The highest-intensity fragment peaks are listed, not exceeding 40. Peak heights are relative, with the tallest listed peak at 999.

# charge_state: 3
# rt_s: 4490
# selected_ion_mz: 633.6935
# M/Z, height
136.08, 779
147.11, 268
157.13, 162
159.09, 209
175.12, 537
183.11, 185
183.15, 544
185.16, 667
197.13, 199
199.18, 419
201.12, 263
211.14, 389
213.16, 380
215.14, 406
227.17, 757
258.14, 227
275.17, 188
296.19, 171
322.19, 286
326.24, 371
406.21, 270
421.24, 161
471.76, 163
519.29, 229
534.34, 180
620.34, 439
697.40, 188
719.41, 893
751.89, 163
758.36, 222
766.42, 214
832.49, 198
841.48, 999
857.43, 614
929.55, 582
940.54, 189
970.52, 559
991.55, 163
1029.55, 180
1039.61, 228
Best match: VLALHYC(+57.02)LPIVTLMQK
Estimated confidence: secure, 99%
Also possible: none found
Modifications: carbamidomethylation on C7
Elemental formula: C88H147N21O21S2
Error: +3.4 ppm
Explained intensity: 64%
Cleavages seen: 13 of 15
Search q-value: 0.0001
Order taken from the database: V1-L2, A3-L4
Peak annotations: {"147.11": "y1+", "275.17": "y2+", "406.21": "y3+", "519.29": "y4+", "620.34": "y5+", "719.41": "y6+", "832.49": "y7+", "929.55": "y8+", "751.89": "y12++", "213.16": "b2+", "534.34": "b5+", "697.40": "b6+", "857.43": "b7+", "970.52": "b8+", "258.14": "y2-NH3+", "185.16": "a2+", "183.11": "int VT-H2O", "183.15": "int LP-CO", "197.13": "int TL-H2O", "201.12": "int VT", "211.14": "int LP", "215.14": "int TL", "322.19": "int ALH", "136.08": "imm Y"}
Likely interfering peptide: ILVVPVEDLLR [z=2] - y1+ 175.12, b2+ 227.17, b3+ 326.24, y7+ 841.48, y8+ 940.54, y9+ 1039.61

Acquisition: The sample was prepared from Moorella thermoacetica ATCC 39073. Recorded for this sample: strain: ATCC 39073; material: spores; treatment: sporulation at 55 °C; medium: meat liver agar; extract: total spore protein extract. The peptides result from digestion with trypsin. Spectra were acquired by HCD fragmentation; the instrument was Exactive Plus.